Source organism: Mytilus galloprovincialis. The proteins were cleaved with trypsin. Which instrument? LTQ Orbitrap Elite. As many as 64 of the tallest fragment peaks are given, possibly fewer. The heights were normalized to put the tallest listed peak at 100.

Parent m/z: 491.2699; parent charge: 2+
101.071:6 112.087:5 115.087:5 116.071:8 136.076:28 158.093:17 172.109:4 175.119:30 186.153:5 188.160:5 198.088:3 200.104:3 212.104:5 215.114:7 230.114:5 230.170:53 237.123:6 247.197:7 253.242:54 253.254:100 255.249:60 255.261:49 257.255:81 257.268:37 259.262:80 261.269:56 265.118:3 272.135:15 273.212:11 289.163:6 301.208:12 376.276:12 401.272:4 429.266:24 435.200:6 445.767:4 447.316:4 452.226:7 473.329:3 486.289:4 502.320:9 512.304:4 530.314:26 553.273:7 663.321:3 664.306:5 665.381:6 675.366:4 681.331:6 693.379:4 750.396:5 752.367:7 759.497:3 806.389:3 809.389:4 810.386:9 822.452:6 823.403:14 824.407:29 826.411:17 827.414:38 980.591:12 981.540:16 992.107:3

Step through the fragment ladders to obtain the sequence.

Precursor m/z = 491.2699, charge = 2+, neutral mass = 980.525 Da.

We read the y series from the C-terminus, starting from water plus a proton (19.018):
y1 175.119: +156.101 = R
y 289.163: +114.044 = possibly N, or G + G
y 452.226: +163.063 = Y
y 553.273: +101.047 = T
y 681.331: +128.058 = Q
How far from the last y ion to MH+? 300.20 = A with the terminal +229.16

b series, read from the N-terminus, beginning at a proton (1.007):
b1 301.208: +300.201 = A with the terminal +229.16
b2 429.266: +128.058 = Q
b3 530.314: +101.048 = T
b4 693.379: +163.065 = Y
b5 750.396: +57.017 = G
(MH+ - H2O) less the final b ion: 213.13 = a gap, perhaps G + R, or N + V

The complement of y 175.119 lies 57.02 from b 750.396: G

Assigned peptide [TMT6plex]-AQTYGGR, theoretical mass 980.524 Da.

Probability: 99%
Fragment ions: 101.071 = immonium Q; 112.087 = immonium R-NH3; 136.076 = immonium Y; 158.093 = y1-NH3; 175.119 = y1; 215.114 = y2-NH3; 230.170 = tag ion; 272.135 = y3-NH3; 273.212 = a1; 289.163 = y3; 301.208 = b1; 401.272 = a2; 429.266 = b2; 435.200 = y4-NH3; 452.226 = y4; 502.320 = a3; 512.304 = b3-H2O; 530.314 = b3; 553.273 = y5; 663.321 = y6-H2O; 664.306 = y6-NH3; 665.381 = a4; 675.366 = b4-H2O; 681.331 = y6; 693.379 = b4; 750.396 = b5